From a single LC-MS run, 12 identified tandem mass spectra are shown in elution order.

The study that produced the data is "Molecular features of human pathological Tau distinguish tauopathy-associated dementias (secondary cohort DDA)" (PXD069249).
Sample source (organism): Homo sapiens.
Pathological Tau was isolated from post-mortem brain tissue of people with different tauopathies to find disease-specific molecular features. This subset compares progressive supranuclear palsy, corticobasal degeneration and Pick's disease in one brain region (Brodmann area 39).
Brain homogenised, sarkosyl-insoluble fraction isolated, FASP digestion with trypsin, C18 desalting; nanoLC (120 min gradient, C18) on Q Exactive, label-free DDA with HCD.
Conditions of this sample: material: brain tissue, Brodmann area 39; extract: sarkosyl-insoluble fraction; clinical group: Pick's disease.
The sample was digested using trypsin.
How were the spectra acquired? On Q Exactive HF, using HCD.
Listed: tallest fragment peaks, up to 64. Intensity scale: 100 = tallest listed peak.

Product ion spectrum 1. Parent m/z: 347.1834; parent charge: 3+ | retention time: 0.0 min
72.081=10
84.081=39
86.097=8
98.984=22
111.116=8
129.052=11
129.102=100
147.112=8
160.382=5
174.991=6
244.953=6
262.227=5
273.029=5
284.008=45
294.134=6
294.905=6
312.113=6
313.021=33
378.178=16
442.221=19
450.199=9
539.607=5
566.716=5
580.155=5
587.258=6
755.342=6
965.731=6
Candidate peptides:
- GVKPAHC[+71.0371]EK (very high)
Peak assignments: [(72.081, "imm V"), (84.081, "imm K-NH3"), (129.102, "a2"), (147.112, "y1"), (294.134, "y4^2"), (312.113, "HC[+71.0371] internal"), (378.178, "y6^2"), (442.221, "y7^2"), (450.199, "y3"), (587.258, "y4"), (755.342, "y6")]

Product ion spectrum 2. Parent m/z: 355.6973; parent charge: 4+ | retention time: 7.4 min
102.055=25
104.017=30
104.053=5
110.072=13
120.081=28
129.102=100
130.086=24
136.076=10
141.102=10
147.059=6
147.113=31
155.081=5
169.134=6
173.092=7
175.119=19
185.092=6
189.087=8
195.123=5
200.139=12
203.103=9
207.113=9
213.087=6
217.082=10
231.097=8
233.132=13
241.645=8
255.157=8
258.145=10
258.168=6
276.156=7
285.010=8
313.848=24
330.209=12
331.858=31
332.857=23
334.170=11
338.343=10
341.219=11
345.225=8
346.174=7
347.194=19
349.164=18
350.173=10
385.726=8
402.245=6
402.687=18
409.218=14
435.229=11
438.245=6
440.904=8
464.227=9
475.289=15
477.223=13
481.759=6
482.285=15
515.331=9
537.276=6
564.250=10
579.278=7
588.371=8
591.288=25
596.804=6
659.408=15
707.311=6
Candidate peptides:
- VKTESSEALKAEK (very high)
Peak assignments: [(102.055, "imm E"), (129.102, "y1-H2O"), (130.086, "y1-NH3"), (147.113, "y1"), (258.145, "y2-H2O"), (276.156, "y2"), (330.209, "y6^2"), (347.194, "y3"), (385.726, "y7-H2O^2"), (438.245, "y8^2"), (440.904, "y12^3"), (475.289, "y4"), (481.759, "y9^2"), (537.276, "y10-H2O^2"), (588.371, "y5"), (596.804, "y11^2"), (659.408, "y6")]

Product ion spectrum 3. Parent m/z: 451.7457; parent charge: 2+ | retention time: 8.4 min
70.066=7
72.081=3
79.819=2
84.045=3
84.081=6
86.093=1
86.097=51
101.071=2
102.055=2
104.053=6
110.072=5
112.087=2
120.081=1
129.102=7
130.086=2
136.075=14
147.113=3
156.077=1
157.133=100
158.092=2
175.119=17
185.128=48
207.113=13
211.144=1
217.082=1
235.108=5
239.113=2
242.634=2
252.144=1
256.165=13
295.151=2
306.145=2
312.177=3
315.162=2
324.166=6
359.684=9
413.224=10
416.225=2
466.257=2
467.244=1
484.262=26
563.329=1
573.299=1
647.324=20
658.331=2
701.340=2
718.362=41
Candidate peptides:
- AIAYATHR (very high)
Peak assignments: [(86.097, "imm L/I"), (110.072, "imm H"), (112.087, "imm R-NH3"), (136.075, "imm Y"), (157.133, "a2"), (158.092, "y1-NH3"), (175.119, "y1"), (185.128, "b2"), (207.113, "AY-CO internal"), (235.108, "AY internal"), (239.113, "TH internal"), (242.634, "y4^2"), (256.165, "b3"), (295.151, "y2-NH3"), (306.145, "AYA internal"), (312.177, "y2"), (315.162, "y5-H2O^2"), (324.166, "y5^2"), (359.684, "y6^2"), (413.224, "y3"), (416.225, "y7^2"), (484.262, "y4"), (573.299, "b6-H2O"), (647.324, "y5"), (701.340, "y6-NH3"), (718.362, "y6")]

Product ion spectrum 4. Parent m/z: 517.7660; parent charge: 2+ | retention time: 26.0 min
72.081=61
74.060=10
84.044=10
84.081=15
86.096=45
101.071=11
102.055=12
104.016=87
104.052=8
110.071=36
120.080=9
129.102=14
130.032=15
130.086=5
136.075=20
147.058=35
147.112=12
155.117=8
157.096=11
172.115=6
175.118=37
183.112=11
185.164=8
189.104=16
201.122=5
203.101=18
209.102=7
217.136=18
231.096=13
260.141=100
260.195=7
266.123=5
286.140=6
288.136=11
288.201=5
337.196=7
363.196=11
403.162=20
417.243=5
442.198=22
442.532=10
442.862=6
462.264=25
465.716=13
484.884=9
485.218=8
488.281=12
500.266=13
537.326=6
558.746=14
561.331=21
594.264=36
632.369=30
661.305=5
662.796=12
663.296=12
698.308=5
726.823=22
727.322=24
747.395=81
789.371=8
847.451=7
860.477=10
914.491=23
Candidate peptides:
- C[+71.0371]LDAVVSTR (high)
Peak assignments: [(72.081, "imm V"), (74.060, "imm T"), (86.096, "imm L/I"), (147.058, "a1"), (175.118, "y1"), (260.141, "a2"), (286.140, "DAV internal"), (288.136, "b2"), (363.196, "y3"), (403.162, "b3"), (462.264, "y4"), (561.331, "y5"), (632.369, "y6"), (747.395, "y7"), (860.477, "y8")]

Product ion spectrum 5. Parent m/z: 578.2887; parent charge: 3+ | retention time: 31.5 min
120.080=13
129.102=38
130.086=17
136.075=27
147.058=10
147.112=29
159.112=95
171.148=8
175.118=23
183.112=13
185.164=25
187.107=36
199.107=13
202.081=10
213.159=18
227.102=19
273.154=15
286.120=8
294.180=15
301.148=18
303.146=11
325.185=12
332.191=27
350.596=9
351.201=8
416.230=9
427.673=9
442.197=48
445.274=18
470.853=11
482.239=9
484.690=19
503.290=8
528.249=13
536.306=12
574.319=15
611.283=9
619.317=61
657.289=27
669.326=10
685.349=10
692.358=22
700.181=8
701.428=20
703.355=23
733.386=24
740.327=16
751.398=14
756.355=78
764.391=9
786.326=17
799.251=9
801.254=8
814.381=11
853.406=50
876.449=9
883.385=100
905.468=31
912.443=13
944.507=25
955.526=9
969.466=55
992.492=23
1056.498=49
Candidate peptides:
- IPEPVQSVPEEESHR (very high)
Peak assignments: [(175.118, "y1"), (442.197, "y7^2"), (528.249, "y4"), (536.306, "b5"), (657.289, "y5"), (733.386, "b7-H2O"), (751.398, "b7"), (786.326, "y6"), (883.385, "y7")]
Looks chimeric with: C[+71.0371]KLEEMGFK, charge 2, m/z 578.28; its peaks: y1 147.112, y2 294.180, b2 303.146, y3 351.201, b3 416.230, y4 482.239, y5 611.283, y6 740.327, y7 853.406

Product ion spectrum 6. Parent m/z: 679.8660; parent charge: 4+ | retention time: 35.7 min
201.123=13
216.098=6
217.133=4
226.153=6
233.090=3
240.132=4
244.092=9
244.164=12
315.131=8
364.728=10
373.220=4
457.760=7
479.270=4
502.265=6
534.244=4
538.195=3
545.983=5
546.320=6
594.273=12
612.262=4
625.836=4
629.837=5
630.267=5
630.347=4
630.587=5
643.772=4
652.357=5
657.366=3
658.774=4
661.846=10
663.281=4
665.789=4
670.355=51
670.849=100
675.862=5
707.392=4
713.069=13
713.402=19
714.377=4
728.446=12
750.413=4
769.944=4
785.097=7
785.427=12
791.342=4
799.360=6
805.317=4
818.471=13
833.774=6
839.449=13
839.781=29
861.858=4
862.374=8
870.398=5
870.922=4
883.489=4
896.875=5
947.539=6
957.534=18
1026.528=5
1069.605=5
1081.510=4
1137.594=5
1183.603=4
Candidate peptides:
- SLYSEPFKEPPKVEKPSVQSSKPK (high)
Peak assignments: [(201.123, "b2"), (226.153, "y2-H2O"), (244.164, "y2"), (479.270, "y9^2"), (545.983, "y15^3"), (546.320, "y5"), (629.837, "y22^4"), (657.366, "y12^2"), (713.069, "y19^3"), (713.402, "y19^3 13C"), (769.944, "y14^2"), (785.097, "y21^3"), (785.427, "y21^3 13C"), (818.471, "y15^2"), (839.449, "y22^3"), (839.781, "y22^3 13C"), (957.534, "y9"), (1081.510, "b9")]

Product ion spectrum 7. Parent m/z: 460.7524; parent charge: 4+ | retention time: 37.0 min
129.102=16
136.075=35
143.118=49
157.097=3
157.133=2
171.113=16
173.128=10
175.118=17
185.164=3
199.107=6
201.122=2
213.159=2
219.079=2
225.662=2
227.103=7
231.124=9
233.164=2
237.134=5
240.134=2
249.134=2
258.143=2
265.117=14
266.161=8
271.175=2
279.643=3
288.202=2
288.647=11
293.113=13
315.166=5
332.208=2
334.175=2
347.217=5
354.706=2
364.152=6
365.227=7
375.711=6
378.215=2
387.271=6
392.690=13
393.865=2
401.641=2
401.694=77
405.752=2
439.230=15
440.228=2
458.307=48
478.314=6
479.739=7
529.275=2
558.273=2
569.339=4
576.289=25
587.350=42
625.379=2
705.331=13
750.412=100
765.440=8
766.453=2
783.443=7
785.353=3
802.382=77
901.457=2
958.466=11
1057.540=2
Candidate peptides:
- KHVLFGTVGVPEHTYR (very high)
Peak assignments: [(129.102, "VG-CO internal"), (136.075, "imm Y"), (157.097, "VG internal"), (173.128, "TV-CO internal"), (175.118, "y1"), (185.164, "VL-CO internal"), (199.107, "PE-CO internal"), (201.122, "TV internal"), (213.159, "VL internal"), (227.103, "PE internal"), (237.134, "HV internal"), (240.134, "GTV-H2O internal"), (249.134, "b2-NH3"), (258.143, "GTV internal"), (265.117, "TY internal"), (266.161, "b2"), (279.643, "y4-H2O^2"), (288.647, "y4^2"), (315.166, "GTVG internal"), (347.217, "b3-H2O"), (365.227, "b3"), (392.690, "y6-H2O^2"), (401.694, "y6^2"), (439.230, "y3"), (478.314, "b4"), (479.739, "y8^2"), (529.275, "y9^2"), (558.273, "y4-H2O"), (576.289, "y4"), (625.379, "b5"), (705.331, "y5"), (765.440, "b7-H2O"), (783.443, "b7"), (785.353, "y6-NH3"), (802.382, "y6"), (901.457, "y7"), (958.466, "y8"), (1057.540, "y9")]

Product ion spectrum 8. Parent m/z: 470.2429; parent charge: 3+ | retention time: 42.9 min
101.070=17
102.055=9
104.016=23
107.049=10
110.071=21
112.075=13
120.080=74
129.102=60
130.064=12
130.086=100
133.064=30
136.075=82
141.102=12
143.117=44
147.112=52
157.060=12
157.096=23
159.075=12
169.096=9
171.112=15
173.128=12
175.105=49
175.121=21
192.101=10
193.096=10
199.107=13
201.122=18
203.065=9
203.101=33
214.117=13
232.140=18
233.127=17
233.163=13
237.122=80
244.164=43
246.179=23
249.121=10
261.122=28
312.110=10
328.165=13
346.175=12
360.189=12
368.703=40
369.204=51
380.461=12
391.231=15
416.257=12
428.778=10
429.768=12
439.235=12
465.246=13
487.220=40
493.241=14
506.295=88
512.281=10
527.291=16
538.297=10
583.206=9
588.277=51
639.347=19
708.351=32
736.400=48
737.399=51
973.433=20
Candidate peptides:
- KMDVGGLSDPYVK (high)
Peak assignments: [(129.102, "y1-H2O"), (130.086, "y1-NH3"), (136.075, "imm Y"), (147.112, "y1"), (214.117, "VGG internal"), (246.179, "y2"), (360.189, "PYV internal"), (391.231, "y3-H2O"), (506.295, "y4"), (588.277, "b6"), (708.351, "y6")]

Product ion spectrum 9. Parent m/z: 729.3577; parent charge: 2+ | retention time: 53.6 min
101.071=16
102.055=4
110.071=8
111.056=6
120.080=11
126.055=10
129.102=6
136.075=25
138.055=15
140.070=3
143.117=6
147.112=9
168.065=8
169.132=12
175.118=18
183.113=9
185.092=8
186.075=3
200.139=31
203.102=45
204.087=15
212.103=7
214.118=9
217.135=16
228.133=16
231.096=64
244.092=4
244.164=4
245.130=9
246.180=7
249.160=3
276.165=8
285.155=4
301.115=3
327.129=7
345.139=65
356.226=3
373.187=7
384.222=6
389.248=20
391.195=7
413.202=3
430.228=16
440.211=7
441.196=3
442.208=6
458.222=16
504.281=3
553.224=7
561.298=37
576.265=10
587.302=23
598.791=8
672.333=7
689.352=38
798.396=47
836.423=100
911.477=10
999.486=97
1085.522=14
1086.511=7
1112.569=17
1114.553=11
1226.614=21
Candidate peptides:
- LMQC[+71.0371]LPNPEDVK (high)
Peak assignments: [(101.071, "imm Q"), (102.055, "imm E"), (129.102, "y1-H2O"), (147.112, "y1"), (217.135, "a2"), (245.130, "b2"), (246.180, "y2"), (373.187, "b3"), (587.302, "y5"), (798.396, "y7"), (911.477, "y8"), (1085.522, "y9")]

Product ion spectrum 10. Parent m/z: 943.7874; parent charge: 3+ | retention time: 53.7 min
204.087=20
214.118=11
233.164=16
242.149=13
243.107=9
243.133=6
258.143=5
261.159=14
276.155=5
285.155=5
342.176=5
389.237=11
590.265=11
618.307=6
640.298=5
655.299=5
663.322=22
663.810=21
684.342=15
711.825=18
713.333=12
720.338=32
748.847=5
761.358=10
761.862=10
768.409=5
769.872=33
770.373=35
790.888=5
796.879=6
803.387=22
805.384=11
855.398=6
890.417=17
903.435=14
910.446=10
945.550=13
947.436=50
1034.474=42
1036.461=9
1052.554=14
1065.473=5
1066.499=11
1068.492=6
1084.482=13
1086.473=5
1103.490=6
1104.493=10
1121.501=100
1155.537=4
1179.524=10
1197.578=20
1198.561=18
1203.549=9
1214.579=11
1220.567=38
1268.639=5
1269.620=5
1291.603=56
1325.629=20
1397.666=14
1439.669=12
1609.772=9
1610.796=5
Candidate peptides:
- LFATNHPEC[+71.0371]LQNVAVSSGSGQNDLEK (very high)
Peak assignments: [(214.118, "NV internal"), (233.164, "a2"), (242.149, "LQ internal"), (243.107, "QN internal"), (243.133, "LE internal"), (258.143, "y2-H2O"), (261.159, "b2"), (276.155, "y2"), (285.155, "NVA internal"), (342.176, "QNV internal"), (389.237, "y3"), (618.307, "y5"), (663.322, "b11^2"), (684.342, "b6"), (711.825, "b12-NH3^2"), (720.338, "b12^2"), (761.358, "b13-NH3^2"), (761.862, "b13-NH3^2 13C"), (769.872, "b13^2"), (770.373, "b13^2 13C"), (796.879, "b14-NH3^2"), (803.387, "y7"), (805.384, "b14^2"), (890.417, "y8"), (910.446, "b8"), (947.436, "y9"), (1034.474, "y10"), (1084.482, "b9"), (1103.490, "y11-H2O"), (1104.493, "y11-NH3"), (1121.501, "y11"), (1197.578, "b10"), (1203.549, "y12-NH3"), (1220.567, "y12"), (1291.603, "y13"), (1325.629, "b11"), (1439.669, "b12"), (1609.772, "b14")]

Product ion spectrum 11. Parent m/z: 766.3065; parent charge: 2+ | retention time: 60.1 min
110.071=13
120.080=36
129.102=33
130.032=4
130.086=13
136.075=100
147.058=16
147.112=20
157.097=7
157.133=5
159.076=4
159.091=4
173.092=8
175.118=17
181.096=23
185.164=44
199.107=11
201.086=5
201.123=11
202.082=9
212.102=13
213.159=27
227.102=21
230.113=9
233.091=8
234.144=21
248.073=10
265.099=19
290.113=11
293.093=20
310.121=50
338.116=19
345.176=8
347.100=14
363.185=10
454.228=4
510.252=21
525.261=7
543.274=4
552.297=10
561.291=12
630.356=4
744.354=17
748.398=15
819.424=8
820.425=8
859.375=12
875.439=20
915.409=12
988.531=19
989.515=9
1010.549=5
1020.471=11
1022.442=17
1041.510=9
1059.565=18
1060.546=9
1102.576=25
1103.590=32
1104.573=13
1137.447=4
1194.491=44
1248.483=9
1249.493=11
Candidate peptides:
- YC[+71.0371]GDYDSFFESK (very high)
Peak assignments: [(120.080, "imm F"), (129.102, "y1-H2O"), (130.086, "y1-NH3"), (136.075, "imm Y"), (147.112, "y1"), (234.144, "y2"), (310.121, "a2"), (338.116, "b2"), (345.176, "y3-H2O"), (347.100, "C[+71.0371]GD internal"), (363.185, "y3"), (510.252, "y4"), (744.354, "y6"), (859.375, "y7"), (1022.442, "y8"), (1194.491, "y10")]

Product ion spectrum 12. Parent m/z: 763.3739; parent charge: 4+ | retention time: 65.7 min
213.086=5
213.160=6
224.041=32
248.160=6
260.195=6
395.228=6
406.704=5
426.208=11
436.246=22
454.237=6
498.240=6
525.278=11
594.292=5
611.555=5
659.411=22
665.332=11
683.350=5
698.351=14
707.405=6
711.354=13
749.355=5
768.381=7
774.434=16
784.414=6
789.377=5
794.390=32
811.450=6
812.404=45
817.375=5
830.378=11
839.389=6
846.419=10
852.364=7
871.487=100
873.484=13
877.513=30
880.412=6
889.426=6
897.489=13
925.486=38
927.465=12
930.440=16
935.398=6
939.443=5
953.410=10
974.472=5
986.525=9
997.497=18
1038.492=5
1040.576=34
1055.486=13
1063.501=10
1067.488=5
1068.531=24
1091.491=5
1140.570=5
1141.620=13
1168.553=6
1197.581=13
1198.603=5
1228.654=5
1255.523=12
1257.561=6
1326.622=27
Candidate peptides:
- RPGDVWTLPDQC[+71.0371]HTVTC[+71.0371]QPDGQTLLK (high)
Peak assignments: [(213.086, "PD internal"), (260.195, "y2"), (406.704, "b7^2"), (426.208, "b4"), (436.246, "y8^2"), (454.237, "b8-H2O^2"), (525.278, "b5"), (659.411, "y6"), (711.354, "b6"), (774.434, "y7"), (794.390, "b7-H2O"), (812.404, "b7"), (830.378, "b14-H2O^2"), (839.389, "b14^2"), (871.487, "y8"), (880.412, "b15-NH3^2"), (897.489, "a8"), (925.486, "b8"), (930.440, "b16-H2O^2"), (939.443, "b16^2"), (1063.501, "y18^2")]